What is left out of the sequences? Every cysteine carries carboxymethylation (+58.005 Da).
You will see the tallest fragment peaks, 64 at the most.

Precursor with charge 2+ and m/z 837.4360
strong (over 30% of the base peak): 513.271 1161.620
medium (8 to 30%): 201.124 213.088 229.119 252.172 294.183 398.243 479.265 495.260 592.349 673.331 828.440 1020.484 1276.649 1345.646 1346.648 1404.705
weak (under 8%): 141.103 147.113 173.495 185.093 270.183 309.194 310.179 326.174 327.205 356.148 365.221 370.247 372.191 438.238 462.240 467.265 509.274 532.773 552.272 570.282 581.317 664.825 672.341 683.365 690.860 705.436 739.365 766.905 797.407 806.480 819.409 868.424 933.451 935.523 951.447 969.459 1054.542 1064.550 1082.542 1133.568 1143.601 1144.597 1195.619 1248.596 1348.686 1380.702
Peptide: (+27.99)-LKGADPEETILNAFK [good]
Modified residues: formylation on the N-terminus
Precursor mass error: -5.8 ppm
Explained intensity: 67%
Bond coverage: 13 of 14
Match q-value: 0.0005
Precursor neutral mass: 1672.857 Da
Order not fixed by the main ion series: P6-E7
Interpreted peaks: 147.113 [y1]; 185.093 [int. DP-CO]; 213.088 [int. DP]; 252.172 [b2-H2O]; 270.183 [b2]; 294.183 [y2]; 309.194 [b3-H2O]; 310.179 [b3-NH3]; 327.205 [b3]; 356.148 [int. PEE]; 365.221 [y3]; 370.247 [a4]; 372.191 [int. KGAD]; 398.243 [b4]; 462.240 [y4-NH3]; 479.265 [y4]; 495.260 [b5-H2O]; 513.271 [b5]; 532.773 [b10-H2O(2+)]; 570.282 [int. PEETI]; 581.317 [y10(2+)]; 592.349 [y5]; 683.365 [int. PEETIL]; 690.860 [b13(2+)]; 705.436 [y6]; 739.365 [b7]; 766.905 [y14(2+)]; 806.480 [y7]; 828.440 [prec-H2O(2+)]; 935.523 [y8]; 951.447 [b9-H2O]; 969.459 [b9]; 1054.542 [a10]; 1082.542 [b10]; 1143.601 [y10-H2O]; 1144.597 [y10-NH3]; 1161.620 [y10]; 1195.619 [b11]; 1276.649 [y11]; 1380.702 [b13]; 1404.705 [y13]

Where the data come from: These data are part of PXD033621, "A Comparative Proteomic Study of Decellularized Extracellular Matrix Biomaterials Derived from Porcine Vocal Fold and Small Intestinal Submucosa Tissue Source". Organism of origin: Sus scrofa. Experimental condition: material: vocal fold; treatment: decellularized. Protease for the digest: trypsin. Spectra were acquired on Orbitrap Fusion.